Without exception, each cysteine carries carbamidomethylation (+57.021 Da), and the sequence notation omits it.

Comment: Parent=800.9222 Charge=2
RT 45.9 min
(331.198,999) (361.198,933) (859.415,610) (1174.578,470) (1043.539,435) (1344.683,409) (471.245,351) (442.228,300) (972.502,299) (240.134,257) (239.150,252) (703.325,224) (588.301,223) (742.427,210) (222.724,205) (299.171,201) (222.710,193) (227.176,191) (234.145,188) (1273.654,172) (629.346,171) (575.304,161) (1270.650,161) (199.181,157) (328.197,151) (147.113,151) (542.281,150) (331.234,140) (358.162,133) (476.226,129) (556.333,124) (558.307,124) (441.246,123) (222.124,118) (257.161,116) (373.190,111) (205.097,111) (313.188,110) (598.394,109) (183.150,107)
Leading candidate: KQAVMAIGVDEQPSK
Estimated confidence: confident
PTMs: none | Error: +0.5 ppm | Bond coverage: 11 of 14 | Observed mass: 1599.830 Da
Peak assignments:
(331.198,999) [y3] (361.198,933) [?] (859.415,610) [y8] (1174.578,470) [y11] (1043.539,435) [y10] (1344.683,409) [y13] (471.245,351) [?] (442.228,300) [y4-NH3] (972.502,299) [y9] (240.134,257) [b2-NH3] (239.150,252) [b2-H2O] (703.325,224) [y6] (588.301,223) [y5] (742.427,210) [b7] (222.724,205) [?] (299.171,201) [QAV internal] (222.710,193) [?] (227.176,191) [?] (234.145,188) [y2] (1273.654,172) [y12] (629.346,171) [b6] (575.304,161) [?] (1270.650,161) [b12] (199.181,157) [?] (328.197,151) [b3] (147.113,151) [y1] (542.281,150) [?] (331.234,140) [?] (358.162,133) [?] (476.226,129) [?] (556.333,124) [?] (558.307,124) [b5] (441.246,123) [y4-H2O] (222.124,118) [?] (257.161,116) [b2] (373.190,111) [AVMA internal] (205.097,111) [?] (313.188,110) [y3-H2O] (598.394,109) [?] (183.150,107) [?]

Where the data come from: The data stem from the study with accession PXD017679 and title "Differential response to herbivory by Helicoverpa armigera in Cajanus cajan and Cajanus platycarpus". Origin (species): Cajanus cajan. Experimental condition: material: leaf. Proteins were proteolysed with trypsin. The mass spectrometer used for acquisition was Q Exactive HF.